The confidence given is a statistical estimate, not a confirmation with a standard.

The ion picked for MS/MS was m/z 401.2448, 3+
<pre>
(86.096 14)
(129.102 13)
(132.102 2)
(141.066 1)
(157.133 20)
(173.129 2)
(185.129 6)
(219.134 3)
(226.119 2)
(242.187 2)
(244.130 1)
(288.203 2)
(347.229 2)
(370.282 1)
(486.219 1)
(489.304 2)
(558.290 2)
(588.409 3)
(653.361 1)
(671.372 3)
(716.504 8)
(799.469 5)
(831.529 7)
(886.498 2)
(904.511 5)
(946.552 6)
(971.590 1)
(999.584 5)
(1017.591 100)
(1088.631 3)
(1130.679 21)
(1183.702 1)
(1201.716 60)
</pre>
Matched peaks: 132.102 y1 +I; 219.134 y2 +S; 347.229 y3 +K; 588.409 y5 +KL; 716.504 y6 +K; 831.529 y7 +D; 946.552 y8 +D; 1017.591 y9 +A; 1130.679 y10 +L; 185.129 b2 +AL; 486.219 b5 +ADD; 999.584 y9-H2O; 157.133 a2; 1201.716 prec; 242.187 internal KL; 244.130 internal DK; 370.282 internal KKL; 86.096 imm. L/I
Candidate sequences:
1) ALADDKKLKSI	99%
Modifications: none | Monoisotopic mass: 1200.7078 Da | Backbone bonds with an ion: 9 of 10 | Observed mass: 1200.713 Da

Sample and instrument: Species of origin: Homo sapiens. The samples were not digested with a protease. Measured on Orbitrap Fusion.